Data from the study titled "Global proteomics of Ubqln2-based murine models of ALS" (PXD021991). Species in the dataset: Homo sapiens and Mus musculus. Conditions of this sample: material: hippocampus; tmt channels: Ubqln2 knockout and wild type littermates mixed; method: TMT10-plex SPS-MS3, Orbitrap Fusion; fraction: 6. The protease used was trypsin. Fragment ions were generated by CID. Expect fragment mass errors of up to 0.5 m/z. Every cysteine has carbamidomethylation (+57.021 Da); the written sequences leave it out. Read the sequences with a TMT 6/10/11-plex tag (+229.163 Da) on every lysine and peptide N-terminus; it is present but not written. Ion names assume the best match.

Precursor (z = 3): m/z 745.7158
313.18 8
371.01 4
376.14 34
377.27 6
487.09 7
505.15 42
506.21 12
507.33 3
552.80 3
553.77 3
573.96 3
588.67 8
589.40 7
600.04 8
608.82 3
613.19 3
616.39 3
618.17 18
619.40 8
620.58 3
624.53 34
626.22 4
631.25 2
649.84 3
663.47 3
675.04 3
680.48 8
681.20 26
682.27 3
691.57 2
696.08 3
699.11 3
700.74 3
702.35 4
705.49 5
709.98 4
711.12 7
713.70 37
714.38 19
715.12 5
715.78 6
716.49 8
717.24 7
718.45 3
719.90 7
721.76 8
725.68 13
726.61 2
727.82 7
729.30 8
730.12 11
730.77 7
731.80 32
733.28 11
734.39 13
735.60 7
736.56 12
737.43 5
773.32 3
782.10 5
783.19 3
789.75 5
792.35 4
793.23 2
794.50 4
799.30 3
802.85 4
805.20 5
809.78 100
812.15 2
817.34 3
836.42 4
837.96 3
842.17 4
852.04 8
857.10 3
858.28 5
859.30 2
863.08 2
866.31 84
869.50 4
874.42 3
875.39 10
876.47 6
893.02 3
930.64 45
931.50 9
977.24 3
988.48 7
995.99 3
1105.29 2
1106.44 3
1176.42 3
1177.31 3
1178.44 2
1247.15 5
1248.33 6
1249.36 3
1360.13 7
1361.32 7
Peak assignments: y1 +K at 376.14; y2 +E at 505.15; y3 +I at 618.17; y5 +QE at 875.39; y6 +L at 988.48; b4 at 733.28; b8 at 1105.29; b9 +A at 1176.42; b9^2 at 588.67; b10^2 +A at 624.53; b11^2 +L at 681.20; b13^2 +QE at 809.78; b14^2 +I at 866.31; b15^2 +E at 930.64; y4-H2O at 729.30; y1 M+1 at 377.27; y2 M+1 at 506.21; y5 M+1 at 876.47
Candidate: CQSQDGAEAALQEIEK - very strong
Mods: only the fixed ones
Mass error: +0.1 ppm
Intensity explained: 50%
Residues the ladder does not order: C1-Q4, D5-E8, Q12-E13